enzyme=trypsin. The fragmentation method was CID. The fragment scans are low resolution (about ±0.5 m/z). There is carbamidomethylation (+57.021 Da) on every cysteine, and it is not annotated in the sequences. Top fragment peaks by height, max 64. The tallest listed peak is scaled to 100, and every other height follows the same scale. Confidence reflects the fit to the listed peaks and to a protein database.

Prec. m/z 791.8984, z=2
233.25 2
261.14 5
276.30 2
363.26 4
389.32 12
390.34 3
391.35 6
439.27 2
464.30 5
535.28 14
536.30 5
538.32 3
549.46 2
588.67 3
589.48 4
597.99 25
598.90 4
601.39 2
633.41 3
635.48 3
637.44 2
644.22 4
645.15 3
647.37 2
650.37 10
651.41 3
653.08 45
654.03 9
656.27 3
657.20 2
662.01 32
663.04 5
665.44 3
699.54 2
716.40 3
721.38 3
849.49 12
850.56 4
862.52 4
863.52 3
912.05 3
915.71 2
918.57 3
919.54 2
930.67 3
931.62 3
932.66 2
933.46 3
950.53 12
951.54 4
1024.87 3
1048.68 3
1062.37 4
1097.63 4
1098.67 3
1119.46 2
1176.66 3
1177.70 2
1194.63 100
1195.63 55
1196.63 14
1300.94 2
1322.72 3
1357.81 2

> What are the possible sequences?
- LFQPFTQADATSTR (99%)

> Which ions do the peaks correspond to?
a2	233.25
b2	261.14
y2	276.30
y3	363.26
b3	389.32
b3 iso1	390.34
y4	464.30
y5	535.28
y5 iso1	536.30
y10 2+	549.46
y11 2+	597.99
b5	633.41
y6	650.37
y6 iso1	651.41
y12-H2O 2+	653.08
y12 2+	662.01
b6-H2O	716.40
y7	721.38
y8	849.49
y8 iso1	850.56
b7	862.52
y9	950.53
y9 iso1	951.54
b9	1048.68
y10	1097.63
y10 iso1	1098.67
b10	1119.46
y11-H2O	1176.66
y11	1194.63
y11 iso1	1195.63
y12	1322.72

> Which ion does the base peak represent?
m/z 1194.63 represents y11, namely the last 11 residues (PFTQADATSTR), charge 1+.

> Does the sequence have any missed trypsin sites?
It has none.

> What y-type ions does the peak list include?
y2, y3, y4, y5, y6, y7, y8, y9, y10, y11 and y12.

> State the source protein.
Sensory/regulatory protein RpfC (B9G79_09910, A0A1Z3NDD2, Bdellovibrio bacteriovorus), residues 439 to 452.